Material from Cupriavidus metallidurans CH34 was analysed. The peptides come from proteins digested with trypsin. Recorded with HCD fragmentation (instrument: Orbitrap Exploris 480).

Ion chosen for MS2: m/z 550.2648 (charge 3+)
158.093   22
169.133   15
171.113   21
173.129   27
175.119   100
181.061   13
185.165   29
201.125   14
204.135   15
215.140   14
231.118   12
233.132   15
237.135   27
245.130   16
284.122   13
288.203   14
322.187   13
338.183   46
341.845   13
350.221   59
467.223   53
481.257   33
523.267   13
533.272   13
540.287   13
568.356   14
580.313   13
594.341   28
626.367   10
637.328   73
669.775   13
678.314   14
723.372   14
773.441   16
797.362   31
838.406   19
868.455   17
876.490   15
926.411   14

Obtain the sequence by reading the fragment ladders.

The precursor appears at m/z 550.2648 with charge 3+; its neutral mass is 1647.773 Da.

Here is the y series, read from the C-terminus and starting from water plus a proton (19.018):
y1 175.119: +156.101 = R
y2 338.183: +163.064 = Y
y3 467.223: +129.040 = E
y4 580.313: +113.090 = L/I
y5 637.328: +57.015 = G
y6 797.362: +160.034 = C(+57.02)
y7 926.411: +129.049 = E
Spacing between the final y ion and MH+: 722.37 = unidentified residues

b fragments, read from the N-terminus, starting with one proton (1.007):
b2 237.135: +236.128 = a gap (could be H + V, in either order)
b3 350.221: +113.086 = L/I
b4 481.257: +131.036 = M
b5 594.341: +113.084 = L/I
b6 723.372: +129.031 = E

These steps get as far as [236.128 Da]LMLEEC(cam)GLEYR, leaving the gaps open. L = Leu or Ile.

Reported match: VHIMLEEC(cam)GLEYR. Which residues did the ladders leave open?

236.128 Da is VH, whose residues add up to 236.127.
Total: 1647.775 Da calculated, 1647.773 Da from the precursor.

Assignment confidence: 0.99
Annotated peaks: 175.119 -> y1 | 637.328 -> y5 | 350.221 -> b3 | 467.223 -> y3 | 338.183 -> y2 | 481.257 -> b4 | 797.362 -> y6 | 594.341 -> b5 | 237.135 -> b2 | 158.093 -> y1-NH3 | 171.113 -> internal-GL | 245.130 -> internal-IM | 723.372 -> b6 | 926.411 -> y7 | 580.313 -> y4